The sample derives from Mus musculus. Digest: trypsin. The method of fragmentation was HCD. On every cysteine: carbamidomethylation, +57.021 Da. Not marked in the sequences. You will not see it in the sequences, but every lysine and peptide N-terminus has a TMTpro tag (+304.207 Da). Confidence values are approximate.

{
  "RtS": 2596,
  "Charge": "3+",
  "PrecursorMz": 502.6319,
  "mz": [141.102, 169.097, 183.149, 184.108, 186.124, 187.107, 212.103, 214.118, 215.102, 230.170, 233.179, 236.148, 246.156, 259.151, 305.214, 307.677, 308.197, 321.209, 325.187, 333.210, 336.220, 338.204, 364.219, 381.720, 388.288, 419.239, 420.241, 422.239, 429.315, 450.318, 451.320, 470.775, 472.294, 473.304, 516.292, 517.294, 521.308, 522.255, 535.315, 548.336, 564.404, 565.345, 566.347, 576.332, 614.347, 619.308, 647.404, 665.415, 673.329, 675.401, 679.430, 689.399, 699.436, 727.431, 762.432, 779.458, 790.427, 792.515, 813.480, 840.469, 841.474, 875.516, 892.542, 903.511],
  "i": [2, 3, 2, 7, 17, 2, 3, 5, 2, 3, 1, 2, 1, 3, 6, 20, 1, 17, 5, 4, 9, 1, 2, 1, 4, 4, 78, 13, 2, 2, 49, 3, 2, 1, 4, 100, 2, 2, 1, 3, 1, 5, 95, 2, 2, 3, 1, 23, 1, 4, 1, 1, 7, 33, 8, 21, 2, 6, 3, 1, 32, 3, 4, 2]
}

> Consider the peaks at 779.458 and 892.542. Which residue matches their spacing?
Observed difference: 113.084. Matching residue: leucine or isoleucine (L/I). Residue mass: 113.084.

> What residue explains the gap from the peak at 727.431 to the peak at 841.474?
The observed gap, 114.043, agrees with the residue mass of asparagine (N), 114.043.

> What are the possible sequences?
DPPLNVDK
Estimated probability: 99%
Next best: n/a

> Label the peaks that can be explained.
b(2) 517.294, y(2) 566.347, b(1) 420.241, y(1) 451.320, b(4) 727.431, b(5) 841.474, y(3) 665.415, y(4) 779.458, NV-CO internal 186.124, PPLN internal 422.239, y(4)-NH3 762.432, a(4) 699.436, cleaved tag 305.214, PLN internal 325.187, NV internal 214.118, y(3)²⁺ 333.210, y(5) 892.542, y(2)-H2O 548.336, y(5)-NH3 875.516, a(5) 813.480, VD internal 215.102, PPLNV internal 521.308, VD-CO internal 187.107, b(3) 614.347, y(7)-NH3²⁺ 535.315, PPL internal 308.197, y(3)-H2O 647.404, y(4)-NH3²⁺ 381.720

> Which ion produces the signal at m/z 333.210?
The annotation at m/z 333.210 is y(3)²⁺, which stands for the last 3 residues (VDK), charge 2+.

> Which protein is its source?
Ras-related protein M-Ras (Mras, O08989), residues 159 to 166.

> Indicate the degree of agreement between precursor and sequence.
The calculated value is m/z 502.6322, and the resulting error is -0.5 ppm.

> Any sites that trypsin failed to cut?
Zero.